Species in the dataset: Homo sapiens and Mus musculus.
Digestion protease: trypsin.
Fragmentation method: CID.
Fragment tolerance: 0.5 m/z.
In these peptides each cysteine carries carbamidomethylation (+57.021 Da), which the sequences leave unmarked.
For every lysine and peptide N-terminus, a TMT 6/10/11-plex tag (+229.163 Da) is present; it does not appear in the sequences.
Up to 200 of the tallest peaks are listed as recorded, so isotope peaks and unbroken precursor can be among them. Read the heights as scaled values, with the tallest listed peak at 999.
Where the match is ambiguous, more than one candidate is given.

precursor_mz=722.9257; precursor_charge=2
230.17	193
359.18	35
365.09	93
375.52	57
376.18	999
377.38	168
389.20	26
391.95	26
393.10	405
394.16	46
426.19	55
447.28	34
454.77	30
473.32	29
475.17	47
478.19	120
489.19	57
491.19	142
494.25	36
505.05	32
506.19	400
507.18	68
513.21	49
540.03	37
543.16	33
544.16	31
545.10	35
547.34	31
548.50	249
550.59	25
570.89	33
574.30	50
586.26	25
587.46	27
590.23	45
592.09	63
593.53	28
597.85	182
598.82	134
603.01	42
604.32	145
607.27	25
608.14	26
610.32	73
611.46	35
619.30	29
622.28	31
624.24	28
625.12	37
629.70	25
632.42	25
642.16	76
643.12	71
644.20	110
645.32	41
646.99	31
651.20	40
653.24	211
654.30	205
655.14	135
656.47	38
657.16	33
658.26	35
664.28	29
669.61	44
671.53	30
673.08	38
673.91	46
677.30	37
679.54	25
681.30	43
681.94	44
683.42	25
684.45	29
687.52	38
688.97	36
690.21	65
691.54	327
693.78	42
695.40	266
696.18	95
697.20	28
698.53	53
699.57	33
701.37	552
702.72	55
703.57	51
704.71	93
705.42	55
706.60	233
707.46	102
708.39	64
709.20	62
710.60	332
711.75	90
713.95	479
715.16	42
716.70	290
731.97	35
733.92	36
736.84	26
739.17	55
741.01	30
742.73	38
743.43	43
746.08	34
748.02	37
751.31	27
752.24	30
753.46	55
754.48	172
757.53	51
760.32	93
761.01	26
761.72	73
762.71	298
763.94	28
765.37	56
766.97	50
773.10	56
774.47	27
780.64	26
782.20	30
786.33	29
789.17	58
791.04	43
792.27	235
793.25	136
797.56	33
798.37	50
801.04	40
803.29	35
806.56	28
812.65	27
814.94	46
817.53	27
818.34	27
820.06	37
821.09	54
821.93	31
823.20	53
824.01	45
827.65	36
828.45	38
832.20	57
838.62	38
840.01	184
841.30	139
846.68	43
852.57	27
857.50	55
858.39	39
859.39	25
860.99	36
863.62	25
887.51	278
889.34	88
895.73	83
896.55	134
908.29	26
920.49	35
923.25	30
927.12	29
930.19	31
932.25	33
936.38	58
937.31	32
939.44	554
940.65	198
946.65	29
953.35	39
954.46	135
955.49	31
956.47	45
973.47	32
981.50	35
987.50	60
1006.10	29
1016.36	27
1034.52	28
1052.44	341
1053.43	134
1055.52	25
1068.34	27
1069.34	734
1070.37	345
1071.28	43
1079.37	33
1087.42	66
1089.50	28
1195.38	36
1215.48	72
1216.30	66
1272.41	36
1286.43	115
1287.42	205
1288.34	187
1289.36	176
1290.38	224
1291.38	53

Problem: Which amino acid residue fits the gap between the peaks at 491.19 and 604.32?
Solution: Difference 113.13, in line with leucine or isoleucine (L/I) (residue mass 113.08).

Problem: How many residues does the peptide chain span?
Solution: 8 amino acid residues.

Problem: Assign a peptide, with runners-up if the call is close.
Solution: YIFTSLDK (99%)

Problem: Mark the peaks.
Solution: a(1) at 365.09; y(1) at 376.18; y(1) 13C at 377.38; b(1) at 393.10; b(1) 13C at 394.16; a(2) at 478.19; y(2) at 491.19; b(2) at 506.19; b(2) 13C at 507.18; y(3) at 604.32; b(3) at 653.24; y(4) at 691.54; precursor-18^2 at 713.95; y(5) at 792.27; y(5) 13C at 793.25; b(5) at 841.30; b(6)-18 at 936.38; b(6)-18 13C at 937.31; y(6) at 939.44; b(6) at 954.46; b(6) 13C at 955.49; y(7)-18 at 1034.52; y(7) at 1052.44; y(7) 13C at 1053.43; b(7) at 1069.34; b(7) 13C at 1070.37

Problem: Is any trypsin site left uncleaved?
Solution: No missed cleavages.